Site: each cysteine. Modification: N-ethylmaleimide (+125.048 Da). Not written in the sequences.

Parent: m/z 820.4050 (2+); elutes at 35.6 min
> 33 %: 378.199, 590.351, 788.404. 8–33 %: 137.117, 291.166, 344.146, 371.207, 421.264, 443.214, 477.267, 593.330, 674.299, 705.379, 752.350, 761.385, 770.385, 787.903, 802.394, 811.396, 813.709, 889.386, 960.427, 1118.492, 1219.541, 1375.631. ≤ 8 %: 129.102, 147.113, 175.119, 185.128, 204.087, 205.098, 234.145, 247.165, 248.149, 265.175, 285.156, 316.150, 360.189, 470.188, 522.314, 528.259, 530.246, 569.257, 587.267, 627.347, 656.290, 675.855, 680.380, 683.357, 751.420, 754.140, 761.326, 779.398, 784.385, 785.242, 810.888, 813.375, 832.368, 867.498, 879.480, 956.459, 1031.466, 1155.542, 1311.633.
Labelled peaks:
- 185.128: y1
- 371.207: y2
- 761.326: y6
- 832.368: y7
- 889.386: y8
- 960.427: y9
- 1031.466: y10
- 1118.492: y11
- 1219.541: y12
- 1375.631: y14
- 752.350: y15++
- 265.175: b2
- 421.264: b4
- 522.314: b5
- 680.380: b7
- 751.420: b8
- 879.480: b10
- 1155.542: y12-CH4SO
- 1311.633: y14-CH4SO
- 247.165: b2-H2O
- 248.149: b2-NH3
- 788.404: precursor-CH4SO++
- 811.396: precursor-H2O++
- 285.156: internal-QGV
Shortlist:
#1 K(+8)QGVTSAAGAGGM(ox)EWR(+10) [99%]
Chemical formula: C55[13C]12H108N16[15N]6O23S | Monoisotopic mass: 1638.7903 Da | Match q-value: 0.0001 | Source protein: Protein ROP (Rop, Q07327) | Position in protein: 25-40 | Organism: Drosophila melanogaster | Observed mass: 1638.795 Da | Residues the ladder does not order: G3-V4, G11-E14

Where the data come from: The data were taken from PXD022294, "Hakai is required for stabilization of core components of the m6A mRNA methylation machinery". Species of origin: Drosophila melanogaster. Enzymatic digestion was performed using trypsin. Instrument used: Q Exactive Plus. Fragmentation used: HCD.